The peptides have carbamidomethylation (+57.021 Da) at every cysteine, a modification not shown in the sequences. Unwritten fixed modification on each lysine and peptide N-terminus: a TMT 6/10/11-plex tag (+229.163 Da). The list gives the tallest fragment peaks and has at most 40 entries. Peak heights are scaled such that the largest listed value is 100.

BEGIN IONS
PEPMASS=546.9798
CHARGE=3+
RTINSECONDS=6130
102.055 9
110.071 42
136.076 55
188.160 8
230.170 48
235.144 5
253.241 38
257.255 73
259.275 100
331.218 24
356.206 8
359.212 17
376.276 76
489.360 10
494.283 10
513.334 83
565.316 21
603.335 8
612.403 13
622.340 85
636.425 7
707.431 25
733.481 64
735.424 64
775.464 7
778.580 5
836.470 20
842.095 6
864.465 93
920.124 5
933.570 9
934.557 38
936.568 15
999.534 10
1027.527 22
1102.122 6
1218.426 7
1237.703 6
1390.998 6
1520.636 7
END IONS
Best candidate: TYAGLEYVHK - 0.99
Calculated monoisotopic mass: 1637.9183 Da; Precursor error: -0.4 ppm; Stretches of unproven order: none
Fragment ions: 376.276 is y1, 513.334 is y2, 612.403 is y3, 775.464 is y4, 331.218 is b1, 494.283 is b2, 565.316 is b3, 622.340 is b4, 735.424 is b5, 864.465 is b6, 1027.527 is b7, 707.431 is a5, 836.470 is a6, 999.534 is a7, 102.055 is Imm-E, 110.071 is Imm-H, 136.076 is Imm-Y, 230.170 is whole tag

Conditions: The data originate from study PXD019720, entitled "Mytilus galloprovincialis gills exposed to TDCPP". The sample was prepared from Mytilus galloprovincialis. Conditions of this sample: run type: fraction series; material: gills; mixed conditions: control, solvent control (acetone) and TDCPP 10 µg/L at 7 and 28 days; extract: high pH reversed-phase peptide fraction; fraction: fraction 5. The digesting enzyme was trypsin. MS instrument: LTQ Orbitrap Elite.